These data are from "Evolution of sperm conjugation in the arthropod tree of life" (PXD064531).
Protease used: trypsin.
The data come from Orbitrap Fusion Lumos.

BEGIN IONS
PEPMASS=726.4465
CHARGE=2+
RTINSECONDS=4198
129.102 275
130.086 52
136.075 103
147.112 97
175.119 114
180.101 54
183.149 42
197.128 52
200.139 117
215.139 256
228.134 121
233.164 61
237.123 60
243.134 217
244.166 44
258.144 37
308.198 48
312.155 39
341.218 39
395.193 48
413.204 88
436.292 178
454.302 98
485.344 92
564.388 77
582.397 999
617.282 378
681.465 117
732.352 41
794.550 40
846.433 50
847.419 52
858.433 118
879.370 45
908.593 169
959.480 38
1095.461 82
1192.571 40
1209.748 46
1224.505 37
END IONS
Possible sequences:
  LESTINLVPPLKK, very strong
Precursor mass error: +1.7 ppm | Intensity explained: 65% | Cleavages seen: 7 of 12 | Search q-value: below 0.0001 | Observed mass: 1450.878 Da | Stretches of unproven order: L1-E2, S3-I5, P10-K12
Fragment annotation:
582.397,y5
129.102,y1-H2O
215.139,a2
243.134,b2
436.292,PPLK internal
908.593,y8
228.134,IN internal
681.465,y6
200.139,IN-CO internal
147.112,y1
485.344,y4
413.204,b4-H2O
197.128,VP internal
130.086,y1-NH3
308.198,PPL internal
1209.748,y11
794.550,y7
312.155,b3-H2O
341.218,INL internal